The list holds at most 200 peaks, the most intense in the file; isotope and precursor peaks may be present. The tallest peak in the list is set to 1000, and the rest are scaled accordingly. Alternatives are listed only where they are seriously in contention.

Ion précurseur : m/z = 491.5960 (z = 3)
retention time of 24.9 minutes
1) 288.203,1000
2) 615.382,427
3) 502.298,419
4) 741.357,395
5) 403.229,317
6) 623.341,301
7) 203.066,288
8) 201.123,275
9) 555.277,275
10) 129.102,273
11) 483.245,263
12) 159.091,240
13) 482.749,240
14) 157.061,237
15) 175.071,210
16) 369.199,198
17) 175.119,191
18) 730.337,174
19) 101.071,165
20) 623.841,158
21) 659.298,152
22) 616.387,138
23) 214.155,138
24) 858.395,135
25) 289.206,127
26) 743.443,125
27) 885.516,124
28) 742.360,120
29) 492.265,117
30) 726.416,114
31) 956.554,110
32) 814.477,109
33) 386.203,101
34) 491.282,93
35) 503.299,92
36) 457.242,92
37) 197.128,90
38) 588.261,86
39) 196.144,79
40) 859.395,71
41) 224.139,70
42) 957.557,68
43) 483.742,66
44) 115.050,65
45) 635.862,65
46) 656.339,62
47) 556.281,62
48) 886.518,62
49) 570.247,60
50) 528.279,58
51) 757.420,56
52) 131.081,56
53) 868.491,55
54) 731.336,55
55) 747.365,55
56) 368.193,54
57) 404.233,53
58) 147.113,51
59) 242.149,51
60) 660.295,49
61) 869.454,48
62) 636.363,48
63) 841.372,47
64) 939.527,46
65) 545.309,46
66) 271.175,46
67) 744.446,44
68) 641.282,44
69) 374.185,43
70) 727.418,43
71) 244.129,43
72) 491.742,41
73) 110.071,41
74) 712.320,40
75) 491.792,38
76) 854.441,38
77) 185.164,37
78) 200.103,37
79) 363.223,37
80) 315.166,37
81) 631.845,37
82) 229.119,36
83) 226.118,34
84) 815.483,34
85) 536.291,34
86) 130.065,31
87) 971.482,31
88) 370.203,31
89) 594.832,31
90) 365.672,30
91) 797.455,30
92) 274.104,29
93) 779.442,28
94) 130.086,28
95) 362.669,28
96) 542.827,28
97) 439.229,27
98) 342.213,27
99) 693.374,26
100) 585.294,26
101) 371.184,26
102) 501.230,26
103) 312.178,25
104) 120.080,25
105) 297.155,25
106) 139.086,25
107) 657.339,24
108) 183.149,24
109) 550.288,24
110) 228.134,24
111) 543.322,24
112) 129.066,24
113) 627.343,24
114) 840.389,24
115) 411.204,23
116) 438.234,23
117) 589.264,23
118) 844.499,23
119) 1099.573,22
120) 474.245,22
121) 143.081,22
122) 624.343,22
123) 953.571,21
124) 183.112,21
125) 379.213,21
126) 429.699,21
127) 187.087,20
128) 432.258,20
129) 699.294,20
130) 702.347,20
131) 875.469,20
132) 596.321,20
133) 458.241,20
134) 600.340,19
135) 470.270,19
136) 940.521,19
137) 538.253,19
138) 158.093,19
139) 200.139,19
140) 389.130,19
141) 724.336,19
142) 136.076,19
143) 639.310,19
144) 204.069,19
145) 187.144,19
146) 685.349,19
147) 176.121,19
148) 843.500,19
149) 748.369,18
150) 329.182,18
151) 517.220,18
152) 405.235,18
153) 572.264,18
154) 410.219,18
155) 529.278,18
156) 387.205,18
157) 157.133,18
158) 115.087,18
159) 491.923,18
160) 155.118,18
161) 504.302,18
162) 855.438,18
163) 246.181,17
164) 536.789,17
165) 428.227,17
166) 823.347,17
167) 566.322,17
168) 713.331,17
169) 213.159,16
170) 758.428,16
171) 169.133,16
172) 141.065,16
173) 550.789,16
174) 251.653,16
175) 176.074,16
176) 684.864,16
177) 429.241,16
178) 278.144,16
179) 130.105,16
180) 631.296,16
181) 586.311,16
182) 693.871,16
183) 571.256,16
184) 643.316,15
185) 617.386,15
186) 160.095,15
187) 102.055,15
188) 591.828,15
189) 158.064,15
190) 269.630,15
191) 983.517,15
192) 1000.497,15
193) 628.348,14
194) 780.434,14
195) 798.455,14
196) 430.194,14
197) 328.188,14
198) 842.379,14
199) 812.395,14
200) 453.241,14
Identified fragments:
101.071  Imm-Q
115.087  internal-AA-28
143.081  internal-AA
158.093  y1-17
175.071  a2
175.119  y1
176.074  a2 13C
176.121  y1 13C
185.164  internal-LV-28
200.103  internal-AQ
200.139  internal-KA
201.123  internal-DI-28
203.066  b2
204.069  b2 13C
213.159  internal-LV
214.155  internal-QL-28
229.119  internal-DI
242.149  internal-QL
244.129  internal-DK
251.653  y4^2+
271.175  y2-17
274.104  b3
288.203  y2
289.206  y2 13C
315.166  internal-ADK
328.188  internal-LVD
342.213  internal-KAAA
363.223  y6-18^2+
365.672  b8^2+
386.203  y3-17
387.205  y3-17 13C
389.130  b4
403.229  y3
404.233  y3 13C
405.235  y3 13C2
429.699  b9^2+
430.194  internal-DADK
470.270  y9-17^2+
502.298  y4
503.299  y4 13C
504.302  y4 13C2
517.220  b5
542.827  y10^2+
570.247  b6-18
571.256  b6-18 13C
588.261  b6
589.264  b6 13C
591.828  y11-17^2+
600.340  y11^2+
615.382  y5
616.387  y5 13C
617.386  y5 13C2
627.343  y12-17^2+
635.862  y12^2+
636.363  y12^2+ 13C
659.298  b7
660.295  b7 13C
684.864  y13-17^2+
693.374  y13^2+
693.871  y13^2+ 13C
712.320  b8-18
726.416  y6-17
727.418  y6-17 13C
730.337  b8
731.336  b8 13C
743.443  y6
744.446  y6 13C
797.455  y7-17
798.455  y7-17 13C
814.477  y7
815.483  y7 13C
840.389  b9-18
841.372  b9-17
842.379  b9-17 13C
858.395  b9
859.395  b9 13C
868.491  y8-17
885.516  y8
886.518  y8 13C
939.527  y9-17
956.554  y9
957.557  y9 13C
971.482  b10
Top hit: SDADKAAAQLVDIR (prob. 99%)
Modifications: none | Calculated mass: 1471.7631 Da | Precursor error: +2.1 ppm | Intensity explained: 54% | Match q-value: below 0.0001 | Source protein: Uncharacterized protein (Amuc_0299, B2UMT5) | Position in protein: 55-68 | Measured neutral mass: 1471.766 Da

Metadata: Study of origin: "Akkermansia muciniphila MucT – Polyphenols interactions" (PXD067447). Sample origin: Akkermansia muciniphila ATCC BAA-835. Conditions of this sample: strain: MucT (ATCC BAA-835); material: cells; medium: basal medium; treatment: vehicle control; time: 21 h. The protease used was trypsin. Recorded with HCD fragmentation (instrument: Orbitrap Exploris 480).